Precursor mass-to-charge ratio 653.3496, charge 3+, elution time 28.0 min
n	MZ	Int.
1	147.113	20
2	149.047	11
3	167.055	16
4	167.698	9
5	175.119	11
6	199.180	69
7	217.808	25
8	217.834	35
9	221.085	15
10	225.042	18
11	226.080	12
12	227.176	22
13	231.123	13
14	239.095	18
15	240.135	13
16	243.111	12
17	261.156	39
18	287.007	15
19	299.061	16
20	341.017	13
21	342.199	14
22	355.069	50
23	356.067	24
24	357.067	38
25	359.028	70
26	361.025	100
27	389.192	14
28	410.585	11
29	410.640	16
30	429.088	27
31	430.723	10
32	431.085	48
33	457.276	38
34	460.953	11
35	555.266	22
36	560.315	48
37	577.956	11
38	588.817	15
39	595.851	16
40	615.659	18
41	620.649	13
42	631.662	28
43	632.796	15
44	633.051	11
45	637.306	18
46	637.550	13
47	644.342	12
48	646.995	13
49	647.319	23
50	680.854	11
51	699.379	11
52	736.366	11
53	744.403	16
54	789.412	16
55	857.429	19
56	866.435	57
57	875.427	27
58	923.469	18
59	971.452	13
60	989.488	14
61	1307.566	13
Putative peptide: IIDEKTGVIEHEHPVNK (confident)
Molecular formula: C86H140N24O28
Monoisotopic mass: 1957.0269 Da
Precursor mass error: +0.0 ppm
Intensity explained: 24%
Cleavages seen: 9 of 16
Source protein: Disabled homolog 2 (Dab2, P98078)
Residues: 104-120
Precursor neutral mass: 1957.027 Da
Ion assignments: y_1 147.113; a_2 199.180; b_2 227.176; y_2 261.156; b_3 342.199; y_7²⁺ 430.723; y_4 457.276; y_16³⁺ 615.659; y_13²⁺ 744.403; y_15-H2O²⁺ 857.429; y_15²⁺ 866.435; y_8 989.488

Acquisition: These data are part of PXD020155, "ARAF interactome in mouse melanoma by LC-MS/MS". Sample organism: Mus musculus. The study asks which proteins bind ARAF in NRAS-mutated mouse melanoma cells. Endogenous ARAF was immunoprecipitated from ARAF-only cells (BRAF and CRAF double knockout, 5 replicates) and from control cells with shRNA knockdown of ARAF (4 replicates). The immune complexes were compared by label-free quantitative LC-MS/MS. Sample details: strain: NRAS-mutated mouse melanoma cells; material: cultured melanoma cells; medium: HAM F-12 with 10% fetal bovine serum; extract: anti-ARAF immunoprecipitation, on-bead tryptic digest. Proteins were subjected to digestion with trypsin. Acquired on Q Exactive HF-X with HCD.